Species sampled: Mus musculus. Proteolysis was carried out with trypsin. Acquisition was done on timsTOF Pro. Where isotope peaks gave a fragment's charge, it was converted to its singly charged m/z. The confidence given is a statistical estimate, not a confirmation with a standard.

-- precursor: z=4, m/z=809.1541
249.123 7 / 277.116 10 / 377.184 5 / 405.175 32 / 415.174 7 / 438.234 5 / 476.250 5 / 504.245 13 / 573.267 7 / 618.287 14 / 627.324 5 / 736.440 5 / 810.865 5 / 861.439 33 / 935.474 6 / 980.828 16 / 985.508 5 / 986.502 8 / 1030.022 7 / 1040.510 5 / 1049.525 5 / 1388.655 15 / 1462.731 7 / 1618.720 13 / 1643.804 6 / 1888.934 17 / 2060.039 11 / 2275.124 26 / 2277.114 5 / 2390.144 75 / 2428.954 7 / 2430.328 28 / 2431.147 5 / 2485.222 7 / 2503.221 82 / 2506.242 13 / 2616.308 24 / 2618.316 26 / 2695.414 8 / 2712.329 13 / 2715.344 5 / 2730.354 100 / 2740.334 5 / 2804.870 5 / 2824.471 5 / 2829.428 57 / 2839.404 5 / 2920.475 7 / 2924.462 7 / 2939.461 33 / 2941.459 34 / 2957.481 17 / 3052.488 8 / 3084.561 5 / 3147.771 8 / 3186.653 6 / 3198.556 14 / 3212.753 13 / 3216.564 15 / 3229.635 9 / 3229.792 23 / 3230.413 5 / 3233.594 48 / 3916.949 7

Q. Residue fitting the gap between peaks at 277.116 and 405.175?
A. The difference is 128.059, which corresponds to glutamine (Q), residue mass 128.059.

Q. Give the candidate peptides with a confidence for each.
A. FEQVNLLDSEAVHHLIHDFQPHVIVHC(cam) - 99%

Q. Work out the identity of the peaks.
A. a2 = 249.12, b2 = 277.12, a3 = 377.18, b3 = 405.18, y3 = 415.17, a4 = 476.25, b4 = 504.25, b5 = 618.29, y5 = 627.32, y7 = 861.44, y16-H2O(2+) = 985.51, y25(3+) = 986.50, y17(2+) = 1030.02, b18-H2O(2+) = 1040.51, b18(2+) = 1049.53, y11 = 1388.66, y15 = 1888.93, y19 = 2275.12, y20 = 2390.14, y21-H2O = 2485.22, y21 = 2503.22, y22 = 2616.31, y23-H2O = 2712.33, y23 = 2730.35, y24 = 2829.43, y25-H2O = 2939.46, y25 = 2957.48, prec = 3233.59

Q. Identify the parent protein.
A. Methionine adenosyltransferase 2 subunit beta (Mat2b, Q99LB6), residues 67 to 93.

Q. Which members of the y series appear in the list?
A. y3, y5, y7, y11, y15, y17, y19, y20, y21, y22, y23, y24 and y25.